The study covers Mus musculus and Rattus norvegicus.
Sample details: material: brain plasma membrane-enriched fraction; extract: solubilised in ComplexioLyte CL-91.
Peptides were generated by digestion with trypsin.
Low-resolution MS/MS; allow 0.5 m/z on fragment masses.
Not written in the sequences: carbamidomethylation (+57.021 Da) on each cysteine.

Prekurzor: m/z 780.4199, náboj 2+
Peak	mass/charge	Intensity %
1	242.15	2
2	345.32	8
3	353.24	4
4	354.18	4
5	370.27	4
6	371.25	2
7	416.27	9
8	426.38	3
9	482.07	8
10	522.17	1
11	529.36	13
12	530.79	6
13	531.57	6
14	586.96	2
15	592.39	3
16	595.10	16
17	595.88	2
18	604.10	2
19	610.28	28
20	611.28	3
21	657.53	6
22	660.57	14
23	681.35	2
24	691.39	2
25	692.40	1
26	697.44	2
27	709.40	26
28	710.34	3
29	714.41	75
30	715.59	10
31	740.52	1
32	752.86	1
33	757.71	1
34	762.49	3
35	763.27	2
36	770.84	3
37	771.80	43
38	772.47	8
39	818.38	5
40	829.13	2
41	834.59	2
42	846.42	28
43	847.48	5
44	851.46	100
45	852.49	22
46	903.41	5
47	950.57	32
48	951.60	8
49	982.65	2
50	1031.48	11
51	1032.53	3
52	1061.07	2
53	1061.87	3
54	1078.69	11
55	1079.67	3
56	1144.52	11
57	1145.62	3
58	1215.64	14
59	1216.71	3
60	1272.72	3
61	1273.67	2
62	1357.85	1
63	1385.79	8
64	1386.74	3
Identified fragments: y3 +GLR 345.32, y4 +A 416.27, y5 +L 529.36, y6 +Q 657.53, y7 +G 714.41, y8 +H 851.46, y8(2+) 426.38, y9 +V 950.57, y10 +Q 1078.69, y12(2+) +LQ 660.57, b3 +[Gln->pyro-Glu]-QEL 354.18, b4 +Q 482.07, b5 +Q 610.28, b6 +V 709.40, b7 +H 846.42, b8 +G 903.41, b9 +Q 1031.48, b10 +L 1144.52, b11 +A 1215.64, b12 +G 1272.72, b13 +L 1385.79, y7-NH3 697.44, b5-H2O 592.39, b6-H2O 691.39, a7 818.38, prec-H2O(2+) 771.80, b5 13C 611.28, b6 13C 710.34, y7 13C 715.59, b7 13C 847.48, y8 13C 852.49, y9 13C 951.60, b9 13C 1032.53, y10 13C 1079.67, b10 13C 1145.62, b11 13C 1216.71, b12 13C 1273.67, b13 13C 1386.74
Candidate: [Gln->pyro-Glu]-QELQQVHGQLAGLR
Certainty: near certain
PTMs: cyclisation to pyroglutamate on the N-terminus | Molecular formula: C67H110N22O21 | Precursor error: +2.3 ppm